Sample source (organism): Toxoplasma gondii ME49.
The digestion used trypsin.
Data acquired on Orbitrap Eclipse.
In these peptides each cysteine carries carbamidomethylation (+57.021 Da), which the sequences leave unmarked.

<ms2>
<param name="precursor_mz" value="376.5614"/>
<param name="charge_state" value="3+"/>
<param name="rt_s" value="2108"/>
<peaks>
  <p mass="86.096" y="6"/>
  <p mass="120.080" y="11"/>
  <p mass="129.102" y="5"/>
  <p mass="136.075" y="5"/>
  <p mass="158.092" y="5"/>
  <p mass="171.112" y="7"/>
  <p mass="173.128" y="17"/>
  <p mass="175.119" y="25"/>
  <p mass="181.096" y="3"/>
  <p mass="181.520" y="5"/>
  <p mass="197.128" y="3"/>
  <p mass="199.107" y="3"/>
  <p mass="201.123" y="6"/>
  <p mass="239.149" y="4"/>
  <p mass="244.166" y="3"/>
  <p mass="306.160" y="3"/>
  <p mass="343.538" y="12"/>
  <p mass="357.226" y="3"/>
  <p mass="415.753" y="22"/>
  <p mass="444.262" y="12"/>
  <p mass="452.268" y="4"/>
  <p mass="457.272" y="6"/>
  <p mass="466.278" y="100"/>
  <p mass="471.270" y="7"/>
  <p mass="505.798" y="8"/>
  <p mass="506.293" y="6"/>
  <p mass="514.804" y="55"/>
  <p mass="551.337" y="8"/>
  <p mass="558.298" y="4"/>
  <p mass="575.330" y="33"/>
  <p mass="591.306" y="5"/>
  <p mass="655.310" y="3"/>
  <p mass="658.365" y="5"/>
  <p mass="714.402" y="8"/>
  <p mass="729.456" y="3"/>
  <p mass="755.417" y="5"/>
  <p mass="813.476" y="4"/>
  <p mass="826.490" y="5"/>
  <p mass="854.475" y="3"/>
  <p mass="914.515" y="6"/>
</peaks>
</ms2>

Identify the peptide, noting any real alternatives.
VPTVRPGFVR - 0.99

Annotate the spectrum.
immonium F (120.080); y_1-NH3 (158.092); int. PT-CO (171.112); int. TV-CO (173.128); y_1 (175.119); int. PT-H2O (181.096); b_2 (197.128); int. PT (199.107); int. TV (201.123); y_9+++ (343.538); int. TVR (357.226); y_7++ (415.753); y_8-H2O++ (457.272); y_8++ (466.278); y_9-H2O++ (505.798); y_9-NH3++ (506.293); y_9++ (514.804); y_5-NH3 (558.298); y_5 (575.330); y_6-NH3 (714.402); y_7-NH3 (813.476); y_8-NH3 (914.515)